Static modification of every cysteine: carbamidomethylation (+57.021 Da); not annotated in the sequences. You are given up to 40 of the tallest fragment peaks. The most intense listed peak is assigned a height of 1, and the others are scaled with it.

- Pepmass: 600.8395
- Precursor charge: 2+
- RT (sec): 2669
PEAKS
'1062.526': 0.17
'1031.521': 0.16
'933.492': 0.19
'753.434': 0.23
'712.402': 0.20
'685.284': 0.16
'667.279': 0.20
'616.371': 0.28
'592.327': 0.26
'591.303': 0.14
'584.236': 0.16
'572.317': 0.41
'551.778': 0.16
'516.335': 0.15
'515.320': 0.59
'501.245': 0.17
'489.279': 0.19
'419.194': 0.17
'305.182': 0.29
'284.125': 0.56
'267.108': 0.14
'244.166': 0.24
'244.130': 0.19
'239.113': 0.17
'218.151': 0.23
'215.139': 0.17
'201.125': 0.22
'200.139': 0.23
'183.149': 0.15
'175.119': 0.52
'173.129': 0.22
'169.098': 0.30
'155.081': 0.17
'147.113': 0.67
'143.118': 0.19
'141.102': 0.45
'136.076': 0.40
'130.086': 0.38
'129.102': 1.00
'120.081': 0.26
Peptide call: RLDIVDSVQR
How sure: tentative, 60%
Next best: none in contention
Assigned peaks:
| m/z | ion |
|---|---|
| 175.12 | y1 |
| 489.28 | y4 |
| 592.33 | p-NH3^2+ |
| 712.40 | b6 |

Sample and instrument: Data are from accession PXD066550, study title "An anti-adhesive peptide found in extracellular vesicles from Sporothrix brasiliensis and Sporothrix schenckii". Sample species: Sporothrix sp. The proteins had been digested by trypsin. The measurements used Orbitrap Exploris 480 as the mass spectrometer and HCD for fragmentation.